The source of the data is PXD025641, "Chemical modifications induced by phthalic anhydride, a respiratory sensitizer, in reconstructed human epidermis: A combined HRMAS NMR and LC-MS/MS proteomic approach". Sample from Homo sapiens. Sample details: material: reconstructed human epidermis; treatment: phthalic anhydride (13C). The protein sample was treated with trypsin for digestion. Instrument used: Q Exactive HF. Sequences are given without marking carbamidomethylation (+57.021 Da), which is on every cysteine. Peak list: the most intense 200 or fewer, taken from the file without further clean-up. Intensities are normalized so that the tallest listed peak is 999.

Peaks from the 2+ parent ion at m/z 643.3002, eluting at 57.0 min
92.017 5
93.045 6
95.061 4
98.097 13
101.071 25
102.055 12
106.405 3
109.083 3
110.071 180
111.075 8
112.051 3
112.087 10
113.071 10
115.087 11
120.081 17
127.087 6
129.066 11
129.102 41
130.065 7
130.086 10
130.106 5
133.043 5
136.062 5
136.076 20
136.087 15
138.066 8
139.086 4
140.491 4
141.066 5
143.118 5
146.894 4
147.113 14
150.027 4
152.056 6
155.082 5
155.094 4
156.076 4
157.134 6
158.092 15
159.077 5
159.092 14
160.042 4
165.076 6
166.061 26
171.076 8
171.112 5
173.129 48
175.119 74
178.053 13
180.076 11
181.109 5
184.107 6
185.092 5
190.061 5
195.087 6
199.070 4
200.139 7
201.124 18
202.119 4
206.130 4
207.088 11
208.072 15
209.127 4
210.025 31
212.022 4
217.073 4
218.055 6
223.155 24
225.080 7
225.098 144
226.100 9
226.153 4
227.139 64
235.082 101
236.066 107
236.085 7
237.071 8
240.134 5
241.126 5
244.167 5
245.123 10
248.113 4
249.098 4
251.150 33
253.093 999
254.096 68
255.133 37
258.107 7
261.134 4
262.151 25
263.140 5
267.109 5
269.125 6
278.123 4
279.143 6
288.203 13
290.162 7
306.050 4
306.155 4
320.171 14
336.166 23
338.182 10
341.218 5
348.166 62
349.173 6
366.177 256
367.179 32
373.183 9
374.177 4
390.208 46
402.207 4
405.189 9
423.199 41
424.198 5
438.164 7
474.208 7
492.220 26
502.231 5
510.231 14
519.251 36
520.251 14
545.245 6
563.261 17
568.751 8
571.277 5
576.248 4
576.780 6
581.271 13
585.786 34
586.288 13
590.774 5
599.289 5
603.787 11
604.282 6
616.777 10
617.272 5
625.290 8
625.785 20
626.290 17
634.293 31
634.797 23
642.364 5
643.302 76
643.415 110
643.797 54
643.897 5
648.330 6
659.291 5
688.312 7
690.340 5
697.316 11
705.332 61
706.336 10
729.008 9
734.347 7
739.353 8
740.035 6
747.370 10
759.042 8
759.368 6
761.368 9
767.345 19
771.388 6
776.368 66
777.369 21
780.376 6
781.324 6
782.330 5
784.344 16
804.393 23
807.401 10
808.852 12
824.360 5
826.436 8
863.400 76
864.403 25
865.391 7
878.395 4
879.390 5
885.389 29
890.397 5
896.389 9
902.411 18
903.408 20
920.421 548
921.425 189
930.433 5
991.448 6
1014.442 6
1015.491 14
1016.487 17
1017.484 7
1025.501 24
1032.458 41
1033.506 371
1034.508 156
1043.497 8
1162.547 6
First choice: N[Deamidated]HLGSAWEQSR
Posterior probability: 99%
Could also be: none
Modifications: deamidation on N1
Chemical formula: C54H80N18O19
Calculated monoisotopic mass: 1284.5847 Da
Precursor error: +0.9 ppm
Backbone bonds with an ion: 10 of 10
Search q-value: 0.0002
Species: Homo sapiens
Residues whose order the peaks leave open: none
Ions assigned: 101.071 (imm Q) | 102.055 (imm E) | 110.071 (imm H) | 111.075 (imm H 13C) | 112.087 (imm R-NH3) | 141.066 (SA-H2O internal) | 143.118 (LG-CO internal) | 158.092 (y1-NH3) | 159.077 (SA internal) | 159.092 (imm W) | 171.112 (LG internal) | 175.119 (y1) | 223.155 (HL-CO internal) | 225.098 (a2) | 226.100 (a2 13C) | 235.082 (b2-H2O) | 236.066 (b2-NH3) | 236.085 (b2-H2O 13C) | 237.071 (b2-NH3 13C) | 245.123 (y2-NH3) | 251.150 (HL internal) | 253.093 (b2) | 254.096 (b2 13C) | 258.107 (EQ internal) | 262.151 (y2) | 338.182 (a3) | 348.166 (b3-H2O) | 349.173 (b3-H2O 13C) | 366.177 (b3) | 367.179 (b3 13C) | 373.183 (y3-NH3) | 390.208 (y3) | 405.189 (b4-H2O) | 423.199 (b4) | 424.198 (b4 13C) | 492.220 (b5-H2O) | 502.231 (y4-NH3) | 510.231 (b5) | 519.251 (y4) | 520.251 (y4 13C) | 563.261 (b6-H2O) | 576.780 (y10-H2O^2) | 581.271 (b6) | 585.786 (y10^2) | 586.288 (y10^2 13C) | 634.293 (parent-H2O^2) | 634.797 (parent-H2O^2 13C) | 643.302 (parent^2) | 643.797 (parent^2 13C) | 705.332 (y5) | 706.336 (y5 13C) | 739.353 (a7) | 767.345 (b7) | 776.368 (y6) | 777.369 (y6 13C) | 863.400 (y7) | 864.403 (y7 13C) | 896.389 (b8) | 902.411 (y8-H2O) | 903.408 (y8-H2O 13C) | 920.421 (y8) | 921.425 (y8 13C) | 1015.491 (y9-H2O) | 1016.487 (y9-NH3) | 1017.484 (y9-NH3 13C) | 1033.506 (y9) | 1034.508 (y9 13C)